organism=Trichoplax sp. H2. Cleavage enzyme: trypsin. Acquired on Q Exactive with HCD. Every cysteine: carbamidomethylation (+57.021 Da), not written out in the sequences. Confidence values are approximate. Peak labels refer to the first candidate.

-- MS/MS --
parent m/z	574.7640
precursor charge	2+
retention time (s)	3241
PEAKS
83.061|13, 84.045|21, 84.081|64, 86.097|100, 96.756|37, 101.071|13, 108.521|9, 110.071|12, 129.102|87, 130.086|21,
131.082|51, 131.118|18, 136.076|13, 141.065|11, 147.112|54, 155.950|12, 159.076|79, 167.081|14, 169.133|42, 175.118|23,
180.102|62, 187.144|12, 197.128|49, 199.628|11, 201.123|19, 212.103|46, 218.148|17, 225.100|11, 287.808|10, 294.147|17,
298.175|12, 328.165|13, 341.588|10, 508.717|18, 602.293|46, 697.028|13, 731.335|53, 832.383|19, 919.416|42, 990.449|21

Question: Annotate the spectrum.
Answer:
mz,ion
175.118,y1
602.293,y4
731.335,y5
832.383,y6
919.416,y7
990.449,y8
159.076,b2
141.065,b2-18
212.103,b3-18
131.082,a2
84.045,immonium E-18
136.076,immonium Y

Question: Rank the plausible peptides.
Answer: ASASTEYYTR
Chance of being right: 99%
Not ruled out: none close

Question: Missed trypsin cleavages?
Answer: None were missed.

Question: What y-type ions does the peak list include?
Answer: y1, y4, y5, y6, y7 and y8.

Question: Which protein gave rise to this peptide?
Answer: Pyruvate dehydrogenase E1 component subunit alpha (TRIADDRAFT_63947, B3RY46, Trichoplax adhaerens), residues 233 to 242.